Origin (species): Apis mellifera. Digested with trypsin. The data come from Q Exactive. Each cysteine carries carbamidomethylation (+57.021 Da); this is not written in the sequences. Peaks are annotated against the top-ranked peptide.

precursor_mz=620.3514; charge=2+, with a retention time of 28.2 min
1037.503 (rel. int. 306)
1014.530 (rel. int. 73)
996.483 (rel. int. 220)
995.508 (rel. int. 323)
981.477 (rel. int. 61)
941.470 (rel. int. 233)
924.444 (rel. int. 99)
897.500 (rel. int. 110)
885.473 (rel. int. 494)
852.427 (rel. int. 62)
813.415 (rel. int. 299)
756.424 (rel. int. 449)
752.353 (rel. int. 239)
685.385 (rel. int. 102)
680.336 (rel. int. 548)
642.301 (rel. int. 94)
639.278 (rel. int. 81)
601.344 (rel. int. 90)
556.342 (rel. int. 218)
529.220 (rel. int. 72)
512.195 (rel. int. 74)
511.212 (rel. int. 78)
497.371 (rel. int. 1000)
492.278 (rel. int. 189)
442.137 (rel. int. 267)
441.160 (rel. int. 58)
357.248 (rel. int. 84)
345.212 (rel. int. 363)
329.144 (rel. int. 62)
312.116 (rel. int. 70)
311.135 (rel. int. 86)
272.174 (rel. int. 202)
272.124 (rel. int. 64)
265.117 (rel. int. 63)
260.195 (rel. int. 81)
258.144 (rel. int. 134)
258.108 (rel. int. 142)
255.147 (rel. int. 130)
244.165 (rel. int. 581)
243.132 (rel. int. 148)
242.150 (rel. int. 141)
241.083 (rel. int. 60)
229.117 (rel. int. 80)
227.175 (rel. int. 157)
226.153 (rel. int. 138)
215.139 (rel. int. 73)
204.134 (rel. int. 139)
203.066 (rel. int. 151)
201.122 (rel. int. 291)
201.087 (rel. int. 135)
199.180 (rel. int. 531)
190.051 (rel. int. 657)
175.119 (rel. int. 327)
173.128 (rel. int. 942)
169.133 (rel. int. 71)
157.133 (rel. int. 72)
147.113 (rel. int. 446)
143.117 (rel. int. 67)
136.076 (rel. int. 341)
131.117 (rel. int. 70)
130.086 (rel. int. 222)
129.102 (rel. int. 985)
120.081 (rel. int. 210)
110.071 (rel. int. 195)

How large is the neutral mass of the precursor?
With 1.00728 as the proton mass, (m/z − 1.00728) × 2 = 1238.688 Da.

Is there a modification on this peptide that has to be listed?
No, there is none to report.

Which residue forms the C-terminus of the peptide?
Residue: lysine (K).

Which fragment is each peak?
147.11 [y1], 244.17 [y2], 357.25 [y3], 556.34 [y5], 685.39 [y6], 756.42 [y7], 885.47 [y8], 227.18 [b2], 129.10 [y1-H2O], 130.09 [y1-NH3], 226.15 [y2-H2O], 995.51 [y9-H2O], 199.18 [a2], 272.12 [internal AEA], 311.14 [internal QEA-H2O], 329.14 [internal QEA]

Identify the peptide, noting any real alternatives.
ILQEAEAQLPK
Estimated confidence: almost certain, 99%
Also possible: n/a

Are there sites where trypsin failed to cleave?
Zero missed sites.

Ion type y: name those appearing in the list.
y1, y2, y3, y5, y6, y7 and y8.

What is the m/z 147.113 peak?
The signal at m/z 147.113 corresponds to y1, namely the last residue (K), charge 1+.